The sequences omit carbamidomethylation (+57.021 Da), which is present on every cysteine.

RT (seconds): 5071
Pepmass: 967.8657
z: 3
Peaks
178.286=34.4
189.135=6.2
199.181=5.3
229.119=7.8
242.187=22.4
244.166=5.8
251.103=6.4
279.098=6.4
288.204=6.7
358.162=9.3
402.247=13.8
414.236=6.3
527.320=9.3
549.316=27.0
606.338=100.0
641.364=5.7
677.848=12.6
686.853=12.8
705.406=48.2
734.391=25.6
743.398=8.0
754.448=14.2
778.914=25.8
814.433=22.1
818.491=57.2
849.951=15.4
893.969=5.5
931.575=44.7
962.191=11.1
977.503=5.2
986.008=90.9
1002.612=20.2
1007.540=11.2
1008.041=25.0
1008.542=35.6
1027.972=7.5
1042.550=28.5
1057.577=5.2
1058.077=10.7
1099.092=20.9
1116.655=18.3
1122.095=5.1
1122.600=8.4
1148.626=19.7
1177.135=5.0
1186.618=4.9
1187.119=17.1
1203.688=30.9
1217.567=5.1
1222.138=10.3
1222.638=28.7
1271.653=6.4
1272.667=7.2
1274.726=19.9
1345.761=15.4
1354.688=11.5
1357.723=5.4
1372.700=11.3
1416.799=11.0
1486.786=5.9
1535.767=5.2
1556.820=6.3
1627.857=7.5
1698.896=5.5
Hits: {"IIGSGVGGITETDATLAAASNAILVGFNVR(me)": "very likely, 90%"}
PTMs: methylation on R30
Theoretical neutral mass: 2900.5607 Da
Precursor mass error: +5.0 ppm
Explained intensity: 47%
Cleavages seen: 19 of 29
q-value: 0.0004
Source protein: Translation initiation factor IF-2 (infB, P0A706)
Residues: 720-749
Measured neutral mass: 2900.575 Da
Residues whose order the peaks leave open: I1-V6, T10-A14
Labelled peaks:
- 606.338: y5
- 818.491: y7
- 705.406: y6
- 931.575: y8
- 1203.688: y11
- 549.316: y4
- 1002.612: y9
- 1274.726: y12
- 1116.655: y10
- 1345.761: y13
- 754.448: b9
- 402.247: y3
- 1354.688: b15-H2O
- 1372.700: b15
- 962.191: precursor-NH3 3+
- 1416.799: y14
- 527.320: b6
- 1122.600: y22-NH3 2+
- 1627.857: b18
- 288.204: y2
- 1271.653: b14
- 1556.820: b17
- 189.135: y1
- 641.364: b8
- 1698.896: b19
- 199.181: a2

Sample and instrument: Species of origin: Escherichia coli. Conditions of this sample: fraction: peptide SEC fraction 6. Cleavage enzyme: trypsin. Instrument: Orbitrap Fusion Lumos (fragmentation by HCD).